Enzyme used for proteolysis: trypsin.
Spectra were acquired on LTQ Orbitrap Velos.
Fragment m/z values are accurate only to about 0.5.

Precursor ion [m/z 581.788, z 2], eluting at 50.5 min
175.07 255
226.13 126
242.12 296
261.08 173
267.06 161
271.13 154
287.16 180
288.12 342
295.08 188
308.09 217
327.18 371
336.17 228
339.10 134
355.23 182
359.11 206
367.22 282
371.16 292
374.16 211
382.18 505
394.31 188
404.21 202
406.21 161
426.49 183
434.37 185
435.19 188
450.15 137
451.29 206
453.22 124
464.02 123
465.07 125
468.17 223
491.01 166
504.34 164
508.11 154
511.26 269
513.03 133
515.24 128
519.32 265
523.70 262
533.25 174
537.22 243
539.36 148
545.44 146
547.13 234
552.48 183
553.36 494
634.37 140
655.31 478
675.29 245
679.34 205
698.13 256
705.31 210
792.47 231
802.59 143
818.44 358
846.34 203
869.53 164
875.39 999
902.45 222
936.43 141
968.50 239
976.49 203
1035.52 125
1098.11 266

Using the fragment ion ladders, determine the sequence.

The precursor m/z of 581.788 at charge 2+ translates to a neutral mass of 1161.561 Da.

y-ion series, C-terminus onward, starting at 19.018 (water plus a proton):
y2 261.08: +242.06 = maybe E + L/I, or K/Q + N; order not shown
y3 374.16: +113.08 = L/I
y4 511.26: +137.10 = H
y6 655.31: +144.05 = maybe G + S; order not shown
y7 818.44: +163.13 = Y
y8 875.39: +56.95 = G
y9 976.49: +101.10 = T
From the end of the y ladder to the whole peptide (MH+): 186.08 = W

b series (read from the N-terminus; start 1.007, a proton):
b2 288.12: +287.11 = maybe M + R, or T + W; order not shown
b4 508.11: +219.99 = maybe G + Y; order not shown
b(n) 902.45: +394.34 = a gap, left open
(MH+ - H2O) less the final b ion: 242.11 = maybe E + L/I, or K/Q + N; order not shown

Partial sequence: WTGY[gap 144.05]HL[gap 242.06]. L stands for leucine or isoleucine, which have the same mass.

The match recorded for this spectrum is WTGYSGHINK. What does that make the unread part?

144.05 = SG (calculated 144.053)
242.06 = NK (calculated 242.138)
Peptide mass: 1161.557 Da (calculated).

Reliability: very high
Peak labels: y2 261.08, b2 288.12, b3-H2O 327.18, y3 374.16, b4 508.11, y4 511.26, y6 655.31, y7 818.44, y8 875.39, b8 902.45, y9 976.49